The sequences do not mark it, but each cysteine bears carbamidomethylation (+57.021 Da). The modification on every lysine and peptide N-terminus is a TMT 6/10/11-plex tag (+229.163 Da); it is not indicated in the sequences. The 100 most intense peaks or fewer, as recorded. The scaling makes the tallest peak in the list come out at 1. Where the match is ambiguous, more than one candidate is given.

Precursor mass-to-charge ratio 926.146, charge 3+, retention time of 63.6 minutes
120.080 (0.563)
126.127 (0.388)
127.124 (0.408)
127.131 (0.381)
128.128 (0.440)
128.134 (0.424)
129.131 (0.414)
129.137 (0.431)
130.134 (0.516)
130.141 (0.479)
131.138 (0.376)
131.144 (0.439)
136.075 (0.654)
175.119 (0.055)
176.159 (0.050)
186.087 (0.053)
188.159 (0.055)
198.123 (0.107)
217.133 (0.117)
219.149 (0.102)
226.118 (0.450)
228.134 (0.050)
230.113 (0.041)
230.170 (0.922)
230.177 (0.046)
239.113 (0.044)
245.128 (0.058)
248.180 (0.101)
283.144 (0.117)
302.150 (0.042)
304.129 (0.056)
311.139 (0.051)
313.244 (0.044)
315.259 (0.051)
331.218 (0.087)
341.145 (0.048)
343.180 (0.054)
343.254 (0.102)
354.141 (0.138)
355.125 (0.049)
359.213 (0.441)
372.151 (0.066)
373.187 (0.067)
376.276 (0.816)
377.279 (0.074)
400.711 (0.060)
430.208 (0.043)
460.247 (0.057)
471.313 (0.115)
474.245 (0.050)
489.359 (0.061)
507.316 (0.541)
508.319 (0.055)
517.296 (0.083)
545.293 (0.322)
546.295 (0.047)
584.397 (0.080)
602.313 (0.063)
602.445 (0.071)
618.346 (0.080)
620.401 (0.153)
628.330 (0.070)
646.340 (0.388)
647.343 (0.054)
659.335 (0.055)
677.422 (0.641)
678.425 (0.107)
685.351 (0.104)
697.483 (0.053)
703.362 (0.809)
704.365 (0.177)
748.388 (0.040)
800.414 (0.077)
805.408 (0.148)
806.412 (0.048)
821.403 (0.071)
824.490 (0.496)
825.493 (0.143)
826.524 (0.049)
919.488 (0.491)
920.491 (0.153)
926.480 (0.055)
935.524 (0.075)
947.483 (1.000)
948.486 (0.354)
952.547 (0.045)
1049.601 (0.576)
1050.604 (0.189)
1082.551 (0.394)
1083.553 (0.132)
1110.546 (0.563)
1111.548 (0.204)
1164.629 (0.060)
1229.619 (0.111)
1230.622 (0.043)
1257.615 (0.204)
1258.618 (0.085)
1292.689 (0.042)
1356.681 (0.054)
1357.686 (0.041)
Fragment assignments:
* 376.28 = y_1 +K
* 507.32 = y_2 +M
* 620.40 = y_3 +L
* 677.42 = y_4 +G
* 824.49 = y_5 +F
* 952.55 = y_6 +Q
* 1049.60 = y_7 +P
* 1164.63 = y_8 +D
* 1292.69 = y_10 +GA
* 359.21 = b_1 +E
* 545.29 = b_2 +W
* 646.34 = b_3 +T
* 703.36 = b_4 +G
* 800.41 = b_5 +P
* 947.48 = b_6 +F
* 1110.55 = b_7 +Y
* 1257.62 = b_8 +F
* 1356.68 = b_9 +V
* 935.52 = y_6-NH3
* 628.33 = b_3-H2O
* 685.35 = b_4-H2O
* 331.22 = a_1
* 517.30 = a_2
* 919.49 = a_6
* 1082.55 = a_7
* 1229.62 = a_8
* 186.09 = internal QG
* 198.12 = internal PQ-CO
* 217.13 = internal PF-CO
* 226.12 = internal PQ
* 228.13 = internal VQ
* 245.13 = internal PF
* 283.14 = internal FY-CO
* 302.15 = internal GPF
* 311.14 = internal FY
* 341.15 = internal DPQ
* 372.15 = internal QGAD
* 373.19 = internal PQF
* 430.21 = internal PQFG
* 120.08 = imm. F
* 136.08 = imm. Y
* 230.17 = whole tag
* 126.13 = reporter ion
* 127.12 = reporter ion
* 127.13 = reporter ion
* 128.13 = reporter ion
* 128.13 = reporter ion
* 129.13 = reporter ion
* 129.14 = reporter ion
* 130.13 = reporter ion
* 130.14 = reporter ion
* 131.14 = reporter ion
* 131.14 = reporter ion
* 377.28 = y_1 M+1
* 508.32 = y_2 M+1
* 546.30 = b_2 M+1
* 647.34 = b_3 M+1
* 678.43 = y_4 M+1
* 704.37 = b_4 M+1
* 825.49 = y_5 M+1
* 920.49 = a_6 M+1
* 948.49 = b_6 M+1
* 1050.60 = y_7 M+1
* 1083.55 = a_7 M+1
* 1111.55 = b_7 M+1
* 1230.62 = a_8 M+1
* 1258.62 = b_8 M+1
* 1357.69 = b_9 M+1
Possible peptides:
- EWTGPFYFVQGADPQFGLMK: 99%
PTMs: only the fixed ones
Calculated monoisotopic mass: 2775.4136 Da
Matched intensity: 90%
Bond coverage: 18 of 19
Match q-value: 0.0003
Protein: Serine/threonine-protein phosphatase CPPED1 (Cpped1, Q66H71)
Organism: Rattus norvegicus
Neutral mass: 2775.416 Da
Residues whose order the peaks leave open: G11-A12

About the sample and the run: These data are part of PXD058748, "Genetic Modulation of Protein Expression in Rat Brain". Derived from Rattus norvegicus. Sample conditions: material: whole brain. Protein digestion was performed with trypsin. Fragmentation was carried out by HCD, with Orbitrap Fusion as the instrument.